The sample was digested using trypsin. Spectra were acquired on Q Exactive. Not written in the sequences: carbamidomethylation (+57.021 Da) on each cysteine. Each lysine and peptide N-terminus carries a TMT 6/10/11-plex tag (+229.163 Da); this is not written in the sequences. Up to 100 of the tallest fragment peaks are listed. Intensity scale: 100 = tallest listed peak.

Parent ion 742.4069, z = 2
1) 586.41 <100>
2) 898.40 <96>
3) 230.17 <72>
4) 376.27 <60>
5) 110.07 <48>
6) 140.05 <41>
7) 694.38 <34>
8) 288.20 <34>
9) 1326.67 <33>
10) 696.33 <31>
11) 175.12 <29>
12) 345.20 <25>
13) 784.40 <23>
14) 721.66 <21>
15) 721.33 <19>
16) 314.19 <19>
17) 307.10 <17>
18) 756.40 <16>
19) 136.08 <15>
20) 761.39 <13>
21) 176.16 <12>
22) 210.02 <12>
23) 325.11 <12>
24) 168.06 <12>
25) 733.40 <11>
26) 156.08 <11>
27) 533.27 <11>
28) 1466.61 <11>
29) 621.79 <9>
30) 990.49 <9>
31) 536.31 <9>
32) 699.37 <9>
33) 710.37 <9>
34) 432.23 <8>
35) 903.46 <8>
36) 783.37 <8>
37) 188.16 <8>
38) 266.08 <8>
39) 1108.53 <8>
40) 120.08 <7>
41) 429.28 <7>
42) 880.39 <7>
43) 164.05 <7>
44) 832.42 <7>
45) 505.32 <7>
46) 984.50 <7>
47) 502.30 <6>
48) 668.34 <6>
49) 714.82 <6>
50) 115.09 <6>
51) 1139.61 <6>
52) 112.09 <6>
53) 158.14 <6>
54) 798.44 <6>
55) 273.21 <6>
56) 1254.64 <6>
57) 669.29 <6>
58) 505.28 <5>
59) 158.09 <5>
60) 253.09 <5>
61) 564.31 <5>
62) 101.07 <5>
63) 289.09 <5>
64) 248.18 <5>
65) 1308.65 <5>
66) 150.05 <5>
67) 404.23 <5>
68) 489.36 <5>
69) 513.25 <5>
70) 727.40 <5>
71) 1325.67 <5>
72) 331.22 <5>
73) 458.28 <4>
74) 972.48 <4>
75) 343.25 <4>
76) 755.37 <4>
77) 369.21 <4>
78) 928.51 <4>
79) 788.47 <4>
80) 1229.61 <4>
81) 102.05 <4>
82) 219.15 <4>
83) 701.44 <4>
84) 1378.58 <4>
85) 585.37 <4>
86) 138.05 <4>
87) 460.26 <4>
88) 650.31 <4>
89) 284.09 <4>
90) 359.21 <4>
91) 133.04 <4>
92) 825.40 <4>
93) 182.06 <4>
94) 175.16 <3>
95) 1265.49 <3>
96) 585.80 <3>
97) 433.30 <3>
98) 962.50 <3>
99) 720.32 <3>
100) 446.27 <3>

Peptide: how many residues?
It has 9 residues.

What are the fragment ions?
y3 = 586.41 | b6 = 898.40 | whole tag = 230.17 | y1 = 376.27 | b1 = 345.20 | imm. Y = 136.08 | p-H2O++ = 733.40 | b3 = 533.27 | b2 = 432.23 | b5 = 783.37 | b8 = 1108.53 | b6-H2O = 880.39 | y8 = 1139.61 | a3 = 505.28 | a2 = 404.23 | y2 = 489.36 | a5 = 755.37 | y5 = 788.47 | y4 = 701.44

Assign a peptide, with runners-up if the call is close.
1. DSTYSDPIK (confidence 0.99)

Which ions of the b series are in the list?
b1, b2, b3, b5, b6 and b8.

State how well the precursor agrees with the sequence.
With a calculated m/z of 742.4059, the error comes to +1.4 ppm.

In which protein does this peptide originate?
ZP domain-containing protein (NEMVEDRAFT_v1g211658, A7SFX2), residues 125 to 133.